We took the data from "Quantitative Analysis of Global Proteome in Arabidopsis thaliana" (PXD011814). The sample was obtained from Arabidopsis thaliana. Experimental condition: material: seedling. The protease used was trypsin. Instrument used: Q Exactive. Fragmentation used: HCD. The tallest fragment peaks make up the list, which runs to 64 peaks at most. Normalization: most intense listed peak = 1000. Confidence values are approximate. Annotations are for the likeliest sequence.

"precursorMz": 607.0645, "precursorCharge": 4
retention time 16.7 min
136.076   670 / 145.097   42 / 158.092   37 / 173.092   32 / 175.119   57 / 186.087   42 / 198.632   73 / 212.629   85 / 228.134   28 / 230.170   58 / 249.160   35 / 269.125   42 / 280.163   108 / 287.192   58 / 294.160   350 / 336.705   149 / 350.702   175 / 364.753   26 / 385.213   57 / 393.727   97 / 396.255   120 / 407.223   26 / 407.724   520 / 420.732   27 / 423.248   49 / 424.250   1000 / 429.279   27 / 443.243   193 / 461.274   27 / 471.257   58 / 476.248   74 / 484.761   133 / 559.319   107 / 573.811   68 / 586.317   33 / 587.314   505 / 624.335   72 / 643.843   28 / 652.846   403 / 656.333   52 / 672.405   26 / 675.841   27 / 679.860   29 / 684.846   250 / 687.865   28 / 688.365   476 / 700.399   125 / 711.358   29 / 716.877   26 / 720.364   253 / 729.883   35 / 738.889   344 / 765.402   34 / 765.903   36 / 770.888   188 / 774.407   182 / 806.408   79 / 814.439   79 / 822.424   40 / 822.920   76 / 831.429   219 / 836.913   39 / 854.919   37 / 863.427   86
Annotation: 175.119 y1 +R | 461.274 y5++ | 656.333 y8++ +TC(cam)E | 684.846 y9++ +G | 720.364 y10++ +A | 770.888 y11++ +T | 806.408 y12++ +A | 863.427 y13++ +N | 287.192 b1 +(tmt)-G | 424.250 b2 +H | 212.629 b2++ | 587.314 b3 +Y | 294.160 b3++ | 700.399 b4 +L | 350.702 b4++ | 814.439 b5 +N | 407.724 b5++ | 443.243 b6++ +A | 158.092 y1-NH3 | 624.335 y8-CH4SO++ | 652.846 y9-CH4SO++ | 675.841 y9-H2O++ | 688.365 y10-CH4SO++ | 711.358 y10-H2O++ | 738.889 y11-CH4SO++ | 774.407 y12-CH4SO++ | 831.429 y13-CH4SO++ | 854.919 y13-NH3++ | 484.761 b7-H2O++ | 396.255 a2 | 559.319 a3 | 672.405 a4 | 145.097 internal AT-CO | 173.092 internal AT | 186.087 internal NA | 228.134 internal LN | 136.076 imm Y | 230.170 tag ion
Peptide matches:
- (tmt)-GHYLNATAGTC(cam)EEM(ox)IK(tmt)R (50%)
- (tmt)-GHYLNATAGTC(cam)EEM(ox)LK(tmt)R (50%)
Mass alone cannot separate the I and L versions.